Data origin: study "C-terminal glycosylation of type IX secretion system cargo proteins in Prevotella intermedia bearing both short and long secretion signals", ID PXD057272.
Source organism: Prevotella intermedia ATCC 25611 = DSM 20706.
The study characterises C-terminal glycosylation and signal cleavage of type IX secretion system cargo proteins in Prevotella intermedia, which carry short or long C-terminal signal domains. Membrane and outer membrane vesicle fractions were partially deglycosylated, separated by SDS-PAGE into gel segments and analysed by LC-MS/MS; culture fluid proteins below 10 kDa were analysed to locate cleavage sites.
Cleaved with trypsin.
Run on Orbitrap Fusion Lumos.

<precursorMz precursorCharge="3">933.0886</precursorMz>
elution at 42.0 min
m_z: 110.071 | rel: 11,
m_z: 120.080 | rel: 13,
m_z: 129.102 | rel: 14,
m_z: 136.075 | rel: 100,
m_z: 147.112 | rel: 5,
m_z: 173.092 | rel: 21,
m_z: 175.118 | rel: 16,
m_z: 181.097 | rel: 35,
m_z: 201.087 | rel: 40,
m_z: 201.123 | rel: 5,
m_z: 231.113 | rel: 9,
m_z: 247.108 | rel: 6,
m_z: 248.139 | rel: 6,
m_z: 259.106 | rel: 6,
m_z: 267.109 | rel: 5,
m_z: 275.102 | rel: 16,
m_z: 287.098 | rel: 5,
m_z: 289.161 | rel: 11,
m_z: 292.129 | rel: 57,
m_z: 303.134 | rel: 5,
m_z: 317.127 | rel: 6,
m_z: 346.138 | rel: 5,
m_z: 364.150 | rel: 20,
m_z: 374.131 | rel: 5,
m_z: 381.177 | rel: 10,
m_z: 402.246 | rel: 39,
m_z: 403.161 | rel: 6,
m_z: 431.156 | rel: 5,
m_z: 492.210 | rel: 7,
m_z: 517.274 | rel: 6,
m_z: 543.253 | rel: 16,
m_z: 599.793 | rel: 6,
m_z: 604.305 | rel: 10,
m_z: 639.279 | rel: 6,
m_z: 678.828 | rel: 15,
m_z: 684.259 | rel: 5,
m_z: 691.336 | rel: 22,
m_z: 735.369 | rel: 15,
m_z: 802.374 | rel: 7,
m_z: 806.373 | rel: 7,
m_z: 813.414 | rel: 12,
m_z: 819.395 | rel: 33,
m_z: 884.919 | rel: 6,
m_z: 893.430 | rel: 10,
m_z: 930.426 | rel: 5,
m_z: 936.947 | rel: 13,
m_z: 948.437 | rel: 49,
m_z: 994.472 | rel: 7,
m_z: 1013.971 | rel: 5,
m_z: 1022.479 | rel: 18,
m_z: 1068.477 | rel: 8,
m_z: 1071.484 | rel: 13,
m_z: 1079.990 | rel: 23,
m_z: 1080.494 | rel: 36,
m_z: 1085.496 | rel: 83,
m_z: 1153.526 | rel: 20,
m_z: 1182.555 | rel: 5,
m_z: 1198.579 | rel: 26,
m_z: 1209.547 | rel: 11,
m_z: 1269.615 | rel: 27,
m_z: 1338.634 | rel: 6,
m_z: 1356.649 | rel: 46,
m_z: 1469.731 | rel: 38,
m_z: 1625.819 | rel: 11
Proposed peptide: AEYQFDGNSC(+57.02)GVLSAIHEQSSDINR
Estimated confidence: very strong, 99%
Mods: carbamidomethylation on C10; Molecular formula: C116H177N35O44S; Mass error: +1.1 ppm; Intensity explained: 86%; Bonds covered: 21 of 24; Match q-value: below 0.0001; Observed mass: 2796.244 Da; Residues the ladder does not order: A1-E2, G7-N8, G11-V12
Matched peaks: [(136.075, "immonium Y"), (1085.496, "y9"), (292.129, "int(YQ)"), (948.437, "y8"), (1356.649, "y12"), (201.087, "b2"), (402.246, "y3"), (1469.731, "y13"), (1080.494, "y20^2 M+1"), (819.395, "y7"), (1269.615, "y11"), (1198.579, "y10"), (1079.990, "y20^2"), (691.336, "y6"), (173.092, "a2"), (1153.526, "y21^2"), (364.150, "b3"), (1022.479, "y19^2"), (543.253, "y9^2"), (175.118, "y1"), (678.828, "y12^2"), (735.369, "y13^2"), (936.947, "y17^2"), (120.080, "immonium F"), (1071.484, "y20-NH3^2"), (813.414, "y15^2"), (110.071, "immonium H"), (1625.819, "y15"), (289.161, "y2"), (893.430, "y16^2"), (604.305, "y5"), (1068.477, "y9-NH3"), (492.210, "b4"), (802.374, "y7-NH3"), (639.279, "b5"), (1338.634, "y12-H2O"), (599.793, "y10^2"), (517.274, "y4"), (317.127, "int(C(+57.02)GV)"), (884.919, "y16-NH3^2"), (287.098, "int(DGN)"), (267.109, "int(HE)"), (374.131, "int(DGNS)"), (1013.971, "y19-NH3^2"), (201.123, "int(LS)"), (346.138, "b3-H2O"), (930.426, "y8-H2O")]